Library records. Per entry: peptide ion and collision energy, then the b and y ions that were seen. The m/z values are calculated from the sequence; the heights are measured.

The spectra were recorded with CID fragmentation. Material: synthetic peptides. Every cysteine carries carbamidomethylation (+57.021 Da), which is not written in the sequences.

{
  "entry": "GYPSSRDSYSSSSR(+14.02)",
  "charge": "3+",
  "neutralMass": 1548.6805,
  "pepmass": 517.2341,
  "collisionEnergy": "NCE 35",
  "ions": [[221.09, 10, "b2"], [450.23, 10, "y4"], [507.22, 24, "b9(2+)"], [537.26, 14, "y5"], [550.74, 10, "b10(2+)"], [616.78, 10, "y11(2+)"], [665.31, 100, "y12(2+)"]]
}

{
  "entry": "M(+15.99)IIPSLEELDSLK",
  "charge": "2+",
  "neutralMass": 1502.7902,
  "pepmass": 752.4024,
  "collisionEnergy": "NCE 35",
  "ions": [[261.13, 6, "b2"], [374.21, 38, "b3"], [565.80, 3, "y10(2+)"], [622.34, 6, "y11(2+)"], [671.38, 1, "b6"], [704.38, 1, "y6"], [833.43, 2, "y7"], [946.51, 1, "y8"], [1033.54, 2, "y9"], [1130.59, 100, "y10"], [1243.68, 10, "y11"], [1244.61, 4, "b11"]]
}

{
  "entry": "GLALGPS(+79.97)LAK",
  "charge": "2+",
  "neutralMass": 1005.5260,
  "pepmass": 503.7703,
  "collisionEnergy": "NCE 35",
  "ions": [[171.11, 11, "b2"], [218.15, 1, "y2"], [242.15, 44, "b3"], [326.66, 1, "y6(2+)"], [331.23, 1, "y3"], [355.23, 35, "b4"], [383.20, 6, "y7(2+)"], [412.26, 22, "b5"], [418.72, 40, "y8(2+)"], [475.26, 15, "y9(2+)"], [498.23, 1, "y4"], [595.29, 29, "y5"], [652.31, 100, "y6"], [765.39, 28, "y7"], [836.43, 18, "y8"], [860.43, 2, "b9"]]
}

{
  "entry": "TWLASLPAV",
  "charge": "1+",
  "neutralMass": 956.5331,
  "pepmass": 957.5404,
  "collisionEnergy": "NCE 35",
  "ions": [[286.18, 3, "y3"], [399.26, 3, "y4"], [401.22, 1, "b3"], [472.26, 4, "b4"], [486.29, 3, "y5"], [557.33, 3, "y6"], [559.29, 7, "b5"], [670.41, 8, "y7"], [672.37, 100, "b6"], [769.42, 4, "b7"], [840.46, 20, "b8"]]
}